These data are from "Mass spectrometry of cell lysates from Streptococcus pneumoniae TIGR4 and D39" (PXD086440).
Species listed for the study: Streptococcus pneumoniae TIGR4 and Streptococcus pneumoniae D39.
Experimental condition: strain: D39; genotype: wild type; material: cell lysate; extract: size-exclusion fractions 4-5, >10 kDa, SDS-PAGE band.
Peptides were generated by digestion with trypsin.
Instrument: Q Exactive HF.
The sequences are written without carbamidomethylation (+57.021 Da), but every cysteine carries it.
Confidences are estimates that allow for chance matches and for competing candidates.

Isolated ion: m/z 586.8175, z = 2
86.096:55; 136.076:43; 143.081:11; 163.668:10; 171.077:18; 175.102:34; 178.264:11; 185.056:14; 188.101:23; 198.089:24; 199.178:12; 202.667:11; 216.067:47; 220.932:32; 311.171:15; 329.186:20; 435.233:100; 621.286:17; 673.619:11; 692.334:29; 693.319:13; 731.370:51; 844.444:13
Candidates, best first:
#1 NTLIGQQEAAK (toss-up)
Observed mass: 1171.620 Da
Assignments: imm L/I at 86.10, y7 at 731.37, b2-H2O at 198.09, a2 at 188.10, b3 at 329.19, b3-H2O at 311.17, y8 at 844.44